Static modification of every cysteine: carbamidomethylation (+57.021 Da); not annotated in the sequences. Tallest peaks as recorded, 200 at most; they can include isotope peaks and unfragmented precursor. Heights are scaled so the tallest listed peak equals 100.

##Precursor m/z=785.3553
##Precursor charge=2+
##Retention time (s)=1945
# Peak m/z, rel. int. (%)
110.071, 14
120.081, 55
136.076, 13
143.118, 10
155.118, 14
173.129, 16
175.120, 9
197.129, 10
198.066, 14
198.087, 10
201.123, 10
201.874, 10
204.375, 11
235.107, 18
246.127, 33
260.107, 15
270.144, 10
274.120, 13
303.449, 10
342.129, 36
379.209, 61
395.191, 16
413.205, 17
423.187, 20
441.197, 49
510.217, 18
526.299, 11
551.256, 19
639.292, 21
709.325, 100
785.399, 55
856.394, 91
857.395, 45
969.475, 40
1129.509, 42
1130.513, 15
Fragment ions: 175.120 [y1] | 379.209 [y3] | 551.256 [y5] | 709.325 [y7] | 856.394 [y8] | 969.475 [y9] | 1129.509 [y10] | 342.129 [b3] | 441.197 [b4] | 423.187 [b4-18] | 413.205 [a4] | 173.129 [int. TV-28] | 201.123 [int. TV] | 246.127 [int. CI-28] | 260.107 [int. VC] | 274.120 [int. CI] | 120.081 [imm F] | 857.395 [y8 iso1] | 1130.513 [y10 iso1]
Proposed peptides:
- (pyro)-QETVCIFGTGDFGR: 99%
Modified residues: cyclisation to pyroglutamate on the N-terminus; Calculated mass: 1568.6929 Da; Mass error: +2.0 ppm; Matched intensity: 72%; Backbone bonds with an ion: 8 of 13; Protein match: Metalloreductase STEAP4 (STEAP4, Q687X5); Position in protein: 19-32; Protein's organism: Homo sapiens; Residues whose order the peaks leave open: Q1-T3, G8-T9, G10-D11, F12-G13

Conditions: The analysed material came from Homo sapiens. Sample conditions: material: sputum. Proteins were proteolysed with trypsin. Acquisition was done on Q Exactive HF.